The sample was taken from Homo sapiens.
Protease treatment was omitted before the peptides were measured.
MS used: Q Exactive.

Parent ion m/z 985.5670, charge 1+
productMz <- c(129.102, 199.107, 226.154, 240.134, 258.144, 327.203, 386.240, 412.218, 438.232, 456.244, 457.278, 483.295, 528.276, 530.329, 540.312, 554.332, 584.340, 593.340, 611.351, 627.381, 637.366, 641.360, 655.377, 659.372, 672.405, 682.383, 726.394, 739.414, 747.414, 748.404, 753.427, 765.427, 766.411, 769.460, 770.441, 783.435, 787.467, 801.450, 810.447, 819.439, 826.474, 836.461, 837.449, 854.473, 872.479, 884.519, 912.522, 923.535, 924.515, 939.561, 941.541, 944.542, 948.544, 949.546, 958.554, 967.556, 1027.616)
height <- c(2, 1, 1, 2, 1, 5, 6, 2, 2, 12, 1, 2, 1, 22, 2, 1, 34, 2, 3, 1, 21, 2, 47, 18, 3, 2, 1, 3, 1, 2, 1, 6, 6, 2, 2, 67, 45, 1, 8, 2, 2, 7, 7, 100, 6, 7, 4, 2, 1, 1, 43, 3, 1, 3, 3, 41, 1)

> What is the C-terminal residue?
L/I = leucine or isoleucine.

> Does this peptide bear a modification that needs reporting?
No, none to report.

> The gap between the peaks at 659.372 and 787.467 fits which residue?
A gap of 128.095 fits lysine (K), residue mass 128.095.

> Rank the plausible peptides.
TPKEKAQAL
Estimated probability: 0.99

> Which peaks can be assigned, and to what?
m/z 530.329: y5+
m/z 659.372: y6+
m/z 787.467: y7+
m/z 884.519: y8+
m/z 199.107: b2+
m/z 327.203: b3+
m/z 456.244: b4+
m/z 584.340: b5+
m/z 655.377: b6+
m/z 783.435: b7+
m/z 854.473: b8+
m/z 641.360: y6-H2O+
m/z 769.460: y7-H2O+
m/z 770.441: y7-NH3+
m/z 438.232: b4-H2O+
m/z 637.366: b6-H2O+
m/z 765.427: b7-H2O+
m/z 766.411: b7-NH3+
m/z 836.461: b8-H2O+
m/z 837.449: b8-NH3+
m/z 627.381: a6+
m/z 826.474: a8+
m/z 967.556: parent-H2O+
m/z 226.154: internal PK
m/z 240.134: internal KE-H2O
m/z 258.144: internal KE
m/z 386.240: internal KEK
m/z 457.278: internal KEKA
m/z 483.295: internal PKEK
m/z 554.332: internal PKEKA
m/z 682.383: internal PKEKAQ

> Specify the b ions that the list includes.
b2, b3, b4, b5, b6, b7 and b8.

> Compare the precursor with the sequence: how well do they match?
The expected m/z is 985.5677, making the error -0.7 ppm.

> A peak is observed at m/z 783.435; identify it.
That's b7+ at m/z 783.435, in other words the first 7 residues (TPKEKAQ), charge 1+.

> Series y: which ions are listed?
y5, y6, y7 and y8.